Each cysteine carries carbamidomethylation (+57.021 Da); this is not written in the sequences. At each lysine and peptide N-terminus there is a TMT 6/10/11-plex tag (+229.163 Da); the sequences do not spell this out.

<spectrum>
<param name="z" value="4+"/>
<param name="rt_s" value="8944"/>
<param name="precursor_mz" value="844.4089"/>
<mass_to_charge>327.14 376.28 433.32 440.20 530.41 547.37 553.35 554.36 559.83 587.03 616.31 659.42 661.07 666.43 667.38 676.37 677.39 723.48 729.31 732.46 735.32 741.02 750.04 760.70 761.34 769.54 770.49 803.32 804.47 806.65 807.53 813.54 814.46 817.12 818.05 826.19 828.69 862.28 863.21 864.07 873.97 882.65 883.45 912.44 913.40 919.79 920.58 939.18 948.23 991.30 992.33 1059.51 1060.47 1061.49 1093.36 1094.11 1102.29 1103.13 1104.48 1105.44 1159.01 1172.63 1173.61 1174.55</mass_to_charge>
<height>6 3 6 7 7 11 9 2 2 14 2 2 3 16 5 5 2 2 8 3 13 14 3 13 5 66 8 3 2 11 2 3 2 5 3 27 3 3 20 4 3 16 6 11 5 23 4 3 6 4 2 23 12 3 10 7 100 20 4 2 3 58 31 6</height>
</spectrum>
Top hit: TFFGDDFIPNDILIGCEEEEQENGK
Match confidence: very high
Modified residues: only the fixed ones
Chemical formula: C143[13C]8H226N32[15N]2O51S
Calculated mass: 3373.6066 Da
Precursor error: -0.0 ppm
Bond coverage: 11 of 24
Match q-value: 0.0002
Protein: DNA mismatch repair protein Msh6 (MSH6, P52701)
Species: Homo sapiens
Measured neutral mass: 3373.606 Da
Stretches of unproven order: T1-D6, P9-I12, C16-Q21
Fragment matches:
y1 376.28
y2 433.32
y3 547.37
y4 676.37
y10++ 741.02
y11++ 769.54
y12++ 826.19
y13++ 882.65
y17++ 1102.29
b6 912.44
b7 1059.51
b8 1172.63
b8++ 587.03
b12++ 806.65
b13++ 863.21
b14++ 919.79
y4-NH3 659.42
y4 13C 677.39
b6 13C 913.40
b7 13C 1060.47
b8 13C 1173.61

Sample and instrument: The material is from Homo sapiens. Recorded for this sample: fraction: 2. The proteins were cleaved with trypsin. Instrument: Orbitrap Fusion Lumos; fragmentation: CID. The fragment scans are low resolution (about ±0.5 m/z).